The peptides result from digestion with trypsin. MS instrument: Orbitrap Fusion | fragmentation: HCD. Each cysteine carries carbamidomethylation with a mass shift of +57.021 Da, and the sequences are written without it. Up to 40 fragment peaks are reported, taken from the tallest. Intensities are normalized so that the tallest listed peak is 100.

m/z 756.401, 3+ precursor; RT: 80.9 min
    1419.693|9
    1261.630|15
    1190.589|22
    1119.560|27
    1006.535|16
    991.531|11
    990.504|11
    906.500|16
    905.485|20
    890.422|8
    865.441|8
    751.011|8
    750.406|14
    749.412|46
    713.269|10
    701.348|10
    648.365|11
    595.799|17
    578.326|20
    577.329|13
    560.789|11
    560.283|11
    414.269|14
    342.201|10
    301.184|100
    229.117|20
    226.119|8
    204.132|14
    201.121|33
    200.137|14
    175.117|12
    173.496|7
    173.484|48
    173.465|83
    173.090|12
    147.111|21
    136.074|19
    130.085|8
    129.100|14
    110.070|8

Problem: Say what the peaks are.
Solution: 147.111 y1 +K; 204.132 y2 +G; 301.184 y3 +P; 414.269 y4 +L; 577.329 y5 +Y; 648.365 y6 +A; 749.412 y7 +T; 229.117 b2 +DL; 342.201 b3 +L; 578.326 b5 +VH; 1119.560 b10; 560.283 b10 2+; 1190.589 b11 +A; 595.799 b11 2+; 1261.630 b12 +A; 1419.693 b14 +TG; 129.100 y1-H2O; 130.085 y1-NH3; 701.348 b14-H2O 2+; 201.121 a2; 173.090 AT internal; 110.070 imm(H); 136.074 imm(Y); 560.789 b10 2+ isotope

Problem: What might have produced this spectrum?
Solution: DLLVHPVTDEAATGVTAYLPGK (99%)

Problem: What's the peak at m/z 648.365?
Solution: The ion y6 accounts for m/z 648.365: the last 6 residues (AYLPGK), charge 1+.

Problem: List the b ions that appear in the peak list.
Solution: b2, b3, b5, b10, b11, b12 and b14.

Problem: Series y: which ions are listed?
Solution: y1, y2, y3, y4, y5, y6 and y7.